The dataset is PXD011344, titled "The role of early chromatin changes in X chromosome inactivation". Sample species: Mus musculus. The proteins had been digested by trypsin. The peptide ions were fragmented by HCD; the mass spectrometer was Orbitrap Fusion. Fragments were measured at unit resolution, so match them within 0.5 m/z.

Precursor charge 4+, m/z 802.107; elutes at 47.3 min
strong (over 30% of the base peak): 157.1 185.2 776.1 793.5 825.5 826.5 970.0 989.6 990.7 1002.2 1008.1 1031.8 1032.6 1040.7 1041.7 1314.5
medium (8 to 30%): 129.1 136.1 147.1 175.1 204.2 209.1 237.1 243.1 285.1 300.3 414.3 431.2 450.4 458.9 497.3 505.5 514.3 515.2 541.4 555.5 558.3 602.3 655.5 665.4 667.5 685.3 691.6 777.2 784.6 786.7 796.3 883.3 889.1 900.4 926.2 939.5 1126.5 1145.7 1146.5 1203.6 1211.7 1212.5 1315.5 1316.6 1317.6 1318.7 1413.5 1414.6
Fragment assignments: {"147.1": "y1", "825.5": "y7", "497.3": "y9 2+", "1314.5": "y12", "1413.5": "y13", "776.1": "y14 2+", "939.5": "y17 2+", "1040.7": "y19 2+", "1008.1": "y27 3+", "185.2": "b2", "300.3": "b3", "414.3": "b4", "784.6": "b7", "450.4": "b8 2+", "1126.5": "b10", "157.1": "a2", "514.3": "b9 2+ or a5", "1031.8": "y28 3+ or y19-H2O 2+", "1211.7": "y11 or y22 2+", "1315.5": "y12 M+1", "1414.6": "y13 M+1"}
Putative peptide: LADNQNKDQVTTLDVHVCDCE(-h2o)GTVNNCM(ox)K (prob. 30%) / LADNQNKDQVTTLDVHVCD(-h2o)CEGTVNNCM(ox)K (prob. 30%) / LADNQNKDQVTTLDVHVCDCEGT(-h2o)VNNCM(ox)K (prob. 20%)
Same sequence; the site is what is uncertain.
Protein: Cadherin-1 (Cdh1, P09803) | Protein positions: 671-699